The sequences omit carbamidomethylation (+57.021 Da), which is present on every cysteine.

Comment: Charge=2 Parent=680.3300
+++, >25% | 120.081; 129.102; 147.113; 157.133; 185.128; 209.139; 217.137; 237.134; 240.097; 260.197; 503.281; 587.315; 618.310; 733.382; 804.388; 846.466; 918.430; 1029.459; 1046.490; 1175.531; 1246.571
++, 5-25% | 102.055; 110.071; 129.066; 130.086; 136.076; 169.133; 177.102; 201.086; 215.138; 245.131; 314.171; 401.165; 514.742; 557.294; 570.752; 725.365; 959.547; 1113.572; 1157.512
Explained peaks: y(1) +K (147.11), y(2) +L (260.20), y(4) +NE (503.28), y(5) +D (618.31), y(6) +W (804.39), y(7) +N (918.43), y(8) +Q (1046.49), y(9) +E (1175.53), y(10) +A (1246.57), b(2) +IA (185.13), b(3) +E (314.17), y(1)-H2O (129.10), y(1)-NH3 (130.09), y(8)-NH3 (1029.46), y(8)-H2O++ (514.74), y(9)-H2O (1157.51), a(2) (157.13), internal-AE (201.09), immonium E (102.06)
Peptide: IAEQNWDNELK
P(correct): 0.99
PTMs: none; Intensity explained: 61%; Source protein: S-methyl-5'-thioadenosine phosphorylase (NEZAVI_LOCUS1058, A0A9P0H1H2); Species: Nezara viridula; Order not shown by the fragments: N8-E9

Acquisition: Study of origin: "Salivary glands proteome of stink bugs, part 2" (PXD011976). In terms of species, the sample is from Nezara viridula. Salivary glands from four mature females dissected, crushed and sonicated in extraction buffer; reduced, alkylated, cleaned up with a 2D Clean-Up Kit, digested in solution with trypsin; LC-MS/MS on Q Exactive Plus, positive ion mode. Sample details: material: salivary glands; sex and stage: mature female; extract: soluble protein extract, trypsin digest. Protease used: trypsin. Instrument of acquisition: Q Exactive Plus.